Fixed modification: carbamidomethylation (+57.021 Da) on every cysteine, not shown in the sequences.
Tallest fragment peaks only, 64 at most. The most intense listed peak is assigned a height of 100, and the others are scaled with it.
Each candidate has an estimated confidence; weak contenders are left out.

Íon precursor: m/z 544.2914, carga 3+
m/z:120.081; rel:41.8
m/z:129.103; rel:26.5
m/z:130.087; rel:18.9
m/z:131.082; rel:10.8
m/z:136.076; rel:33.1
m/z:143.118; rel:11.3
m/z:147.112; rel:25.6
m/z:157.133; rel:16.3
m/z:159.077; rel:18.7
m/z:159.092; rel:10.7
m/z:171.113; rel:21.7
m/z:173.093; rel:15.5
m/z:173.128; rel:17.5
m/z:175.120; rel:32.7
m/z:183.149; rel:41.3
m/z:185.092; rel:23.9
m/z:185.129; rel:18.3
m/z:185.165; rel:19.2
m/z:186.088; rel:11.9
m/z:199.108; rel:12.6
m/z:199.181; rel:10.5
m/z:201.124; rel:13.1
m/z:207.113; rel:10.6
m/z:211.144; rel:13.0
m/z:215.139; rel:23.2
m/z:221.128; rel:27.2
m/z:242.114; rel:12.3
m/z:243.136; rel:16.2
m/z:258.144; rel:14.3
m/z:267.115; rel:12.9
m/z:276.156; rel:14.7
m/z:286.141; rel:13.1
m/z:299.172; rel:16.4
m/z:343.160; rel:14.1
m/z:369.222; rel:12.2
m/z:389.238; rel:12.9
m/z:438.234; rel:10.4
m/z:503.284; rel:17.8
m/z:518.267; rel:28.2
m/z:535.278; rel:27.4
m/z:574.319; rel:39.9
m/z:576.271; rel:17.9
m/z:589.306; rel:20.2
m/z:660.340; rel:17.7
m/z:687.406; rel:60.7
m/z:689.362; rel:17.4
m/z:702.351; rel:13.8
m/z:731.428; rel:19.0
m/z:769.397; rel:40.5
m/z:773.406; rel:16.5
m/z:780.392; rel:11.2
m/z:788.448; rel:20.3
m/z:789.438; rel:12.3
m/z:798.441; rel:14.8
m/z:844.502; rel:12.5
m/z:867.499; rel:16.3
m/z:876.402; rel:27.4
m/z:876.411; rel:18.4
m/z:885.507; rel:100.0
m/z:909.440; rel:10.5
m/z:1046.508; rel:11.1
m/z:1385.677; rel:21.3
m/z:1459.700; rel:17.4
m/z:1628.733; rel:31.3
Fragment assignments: y1 at 147.112 | y2 at 276.156 | y3 at 389.238 | y4 at 503.284 | y5 at 574.319 | y6 at 687.406 | y7 at 788.448 | y8 at 885.507 | b2 at 159.077 | y1-H2O at 129.103 | y1-NH3 at 130.087 | y2-H2O at 258.144 | y4-H2O^2+ at 243.136 | y8-H2O at 867.499 | y10-NH3^2+ at 535.278 | b3-H2O at 242.114 | b4-H2O at 343.160 | a2 at 131.082 | int(LAN) at 299.172
Leading candidate: ASTTAISNPTLANIEK 0.99
Molecular formula: C69H119N19O26; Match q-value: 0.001; Organism: Sordaria macrospora; Measured neutral mass: 1629.852 Da; Stretches of unproven order: A1-S2, T3-N8

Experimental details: The sample was sourced from Sordaria macrospora. Conditions of this sample: material: mycelium; medium: biomalt maize medium (BMM), liquid; time: 3 days growth; extract: anti-TagRFP-T pulldown, in-gel tryptic digest. Peptides were produced with trypsin as the protease. Acquisition was done on Q Exactive HF. Peaks come from MaxQuant's processed lists, in which most multiply charged fragments are given as 1+.